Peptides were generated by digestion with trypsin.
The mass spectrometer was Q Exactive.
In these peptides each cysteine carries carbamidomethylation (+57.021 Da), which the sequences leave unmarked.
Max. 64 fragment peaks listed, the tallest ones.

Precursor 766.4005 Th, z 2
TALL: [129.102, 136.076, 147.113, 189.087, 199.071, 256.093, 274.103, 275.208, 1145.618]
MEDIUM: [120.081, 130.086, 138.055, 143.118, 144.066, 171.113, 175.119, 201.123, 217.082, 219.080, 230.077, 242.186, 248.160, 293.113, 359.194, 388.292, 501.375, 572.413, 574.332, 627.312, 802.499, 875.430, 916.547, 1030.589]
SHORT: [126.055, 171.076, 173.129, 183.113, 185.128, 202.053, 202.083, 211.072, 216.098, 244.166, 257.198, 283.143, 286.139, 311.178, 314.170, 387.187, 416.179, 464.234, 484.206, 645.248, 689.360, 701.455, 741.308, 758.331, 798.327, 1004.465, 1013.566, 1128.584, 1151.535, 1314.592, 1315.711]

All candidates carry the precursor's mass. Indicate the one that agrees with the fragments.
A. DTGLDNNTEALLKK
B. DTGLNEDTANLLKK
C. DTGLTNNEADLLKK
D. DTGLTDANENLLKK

A fits best.

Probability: 99%
Assignments: 147.113 (y(1)); 275.208 (y(2)); 388.292 (y(3)); 501.375 (y(4)); 572.413 (y(5)); 701.455 (y(6)); 802.499 (y(7)); 916.547 (y(8)); 1030.589 (y(9)); 1145.618 (y(10)); 1315.711 (y(12)); 217.082 (b(2)); 274.103 (b(3)); 387.187 (b(4)); 129.102 (y(1)-H2O); 130.086 (y(1)-NH3); 257.198 (y(2)-H2O); 1013.566 (y(9)-NH3); 1128.584 (y(10)-NH3); 199.071 (b(2)-H2O); 256.093 (b(3)-H2O); 484.206 (b(5)-H2O); 189.087 (a(2)); 359.194 (a(4)); 143.118 (internal GL-CO); 171.113 (internal GL); 185.128 (internal AL); 202.083 (internal DN-CO); 216.098 (internal NT); 230.077 (internal DN); 242.186 (internal LK); 286.139 (internal GLD); 314.170 (internal EAL); 416.179 (internal NTEA)